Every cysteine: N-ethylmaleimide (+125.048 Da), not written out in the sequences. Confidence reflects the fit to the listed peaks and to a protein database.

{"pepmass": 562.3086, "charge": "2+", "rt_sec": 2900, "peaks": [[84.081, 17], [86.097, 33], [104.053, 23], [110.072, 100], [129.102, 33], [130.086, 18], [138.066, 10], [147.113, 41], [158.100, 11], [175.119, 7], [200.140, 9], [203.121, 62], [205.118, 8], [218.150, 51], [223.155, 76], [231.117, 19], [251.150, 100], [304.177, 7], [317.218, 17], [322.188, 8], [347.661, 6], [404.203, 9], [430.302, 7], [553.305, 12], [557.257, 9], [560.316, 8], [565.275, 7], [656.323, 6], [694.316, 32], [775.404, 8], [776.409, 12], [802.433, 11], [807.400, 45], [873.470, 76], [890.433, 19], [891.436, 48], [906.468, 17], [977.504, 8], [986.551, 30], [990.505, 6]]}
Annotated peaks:
147.113 → y1 +K
218.150 → y2 +A
317.218 → y3 +V
430.302 → y4 +I
802.433 → y7 +NEE
873.470 → y8 +A
986.551 → y9 +L
251.150 → b2 +HL
322.188 → b3 +A
565.275 → b5 +NE
694.316 → b6 +E
347.661 → b6 2+
807.400 → b7 +I
404.203 → b7 2+
906.468 → b8 +V
977.504 → b9 +A
129.102 → y1-H2O
130.086 → y1-NH3
200.140 → y2-H2O
304.177 → b3-H2O
223.155 → a2
553.305 → prec-H2O 2+
84.081 → Imm-K-NH3
86.097 → Imm-L/I
110.072 → Imm-H
First choice: HLANEEIVAK, probability 0.99
Calculated monoisotopic mass: 1122.6033 Da; Precursor error: -0.6 ppm; Share of listed intensity explained: 75%; Protein match: Eukaryotic translation initiation factor 4G2, isoform A (eIF4G2, Q9VCH1); Location: 956-965; Precursor neutral mass: 1122.603 Da; Stretches of unproven order: N4-E5

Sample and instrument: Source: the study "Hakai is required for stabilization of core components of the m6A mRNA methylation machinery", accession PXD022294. Sample species: Drosophila melanogaster. The sample: strain: S2R+; material: cells; genotype: control knockdown (lacZ dsRNA). Digestion was done with trypsin. Which instrument and fragmentation? Q Exactive Plus and HCD.